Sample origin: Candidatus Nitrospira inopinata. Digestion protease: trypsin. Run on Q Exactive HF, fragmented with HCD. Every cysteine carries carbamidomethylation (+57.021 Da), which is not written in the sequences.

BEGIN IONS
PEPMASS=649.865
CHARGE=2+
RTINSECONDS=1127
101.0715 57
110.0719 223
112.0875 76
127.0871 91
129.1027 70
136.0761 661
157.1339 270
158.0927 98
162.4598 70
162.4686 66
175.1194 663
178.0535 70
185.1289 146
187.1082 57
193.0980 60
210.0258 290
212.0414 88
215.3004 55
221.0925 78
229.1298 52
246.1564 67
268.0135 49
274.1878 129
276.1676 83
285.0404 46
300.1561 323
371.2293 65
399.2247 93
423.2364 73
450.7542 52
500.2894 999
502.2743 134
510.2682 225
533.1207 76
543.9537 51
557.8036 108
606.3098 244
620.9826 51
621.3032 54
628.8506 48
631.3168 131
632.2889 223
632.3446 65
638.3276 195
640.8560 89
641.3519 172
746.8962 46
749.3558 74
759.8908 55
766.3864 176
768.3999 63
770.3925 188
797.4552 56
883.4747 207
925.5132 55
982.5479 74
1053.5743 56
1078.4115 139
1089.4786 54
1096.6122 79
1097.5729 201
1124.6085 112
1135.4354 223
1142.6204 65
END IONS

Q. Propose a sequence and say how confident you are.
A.
* ALDVLREQQAR (confidence 0.99)

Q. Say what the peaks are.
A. y8(2+) = 500.2894 | y1 = 175.1194 | b3 = 300.1561 | a2 = 157.1339 | y7-NH3 = 883.4747 | y9-NH3 = 1097.5729 | y6-NH3 = 770.3925 | precursor-NH3(2+) = 641.3519 | b2 = 185.1289 | y4 = 502.2743 | y5 = 631.3168 | b10 = 1124.6085 | y9(2+) = 557.8036 | y1-NH3 = 158.0927 | b4 = 399.2247 | precursor-H2O(2+) = 640.8560 | a10 = 1096.6122 | immonium R-NH3 = 112.0875 | y8-NH3 = 982.5479 | y2 = 246.1564 | a4 = 371.2293 | immonium Q = 101.0715 | b7 = 797.4552 | b9 = 1053.5743 | b8 = 925.5132 | y2-NH3 = 229.1298 | y7(2+) = 450.7542

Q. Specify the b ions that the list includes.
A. b2, b3, b4, b7, b8, b9 and b10.

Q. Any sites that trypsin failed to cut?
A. 1, namely after R6.